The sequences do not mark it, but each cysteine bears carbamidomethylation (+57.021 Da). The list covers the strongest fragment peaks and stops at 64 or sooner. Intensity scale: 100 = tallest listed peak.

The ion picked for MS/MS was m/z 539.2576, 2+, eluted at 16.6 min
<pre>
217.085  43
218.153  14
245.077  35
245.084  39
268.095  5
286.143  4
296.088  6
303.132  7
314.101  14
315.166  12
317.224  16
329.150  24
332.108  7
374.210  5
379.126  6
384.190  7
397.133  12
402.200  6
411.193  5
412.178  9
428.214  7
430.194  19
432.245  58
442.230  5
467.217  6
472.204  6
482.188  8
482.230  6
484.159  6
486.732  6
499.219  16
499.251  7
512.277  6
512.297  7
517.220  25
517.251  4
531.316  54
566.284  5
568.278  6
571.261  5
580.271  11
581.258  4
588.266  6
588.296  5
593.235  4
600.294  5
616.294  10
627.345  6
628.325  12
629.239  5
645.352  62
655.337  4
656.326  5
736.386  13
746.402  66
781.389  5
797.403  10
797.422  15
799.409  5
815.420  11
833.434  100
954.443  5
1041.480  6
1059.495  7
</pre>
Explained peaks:
m/z 217.085: a_2
m/z 218.153: y_2
m/z 245.077: b_2
m/z 303.132: int. STN
m/z 314.101: b_3-18
m/z 315.166: int. TNV
m/z 317.224: y_3
m/z 332.108: b_3
m/z 402.200: int. STNV
m/z 428.214: int. NVDV
m/z 430.194: int. TNVD
m/z 432.245: y_4
m/z 531.316: y_5
m/z 627.345: y_6-18
m/z 628.325: y_6-17
m/z 629.239: b_6-17
m/z 645.352: y_6
m/z 746.402: y_7
m/z 815.420: y_8-18
m/z 833.434: y_8
Best hit: DESTNVDVAK
Estimated probability: 0.99
Modifications: none; Formula: C43H72N12O20; Monoisotopic mass: 1076.4986 Da; Precursor neutral mass: 1076.501 Da; Stretches of unproven order: D1-E2, A9-K10

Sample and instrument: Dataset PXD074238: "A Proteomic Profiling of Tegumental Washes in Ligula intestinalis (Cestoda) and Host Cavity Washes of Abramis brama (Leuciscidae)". The sample: extract: PBS wash with protease inhibitors. The digestion used trypsin. Acquisition instrument: timsTOF Pro.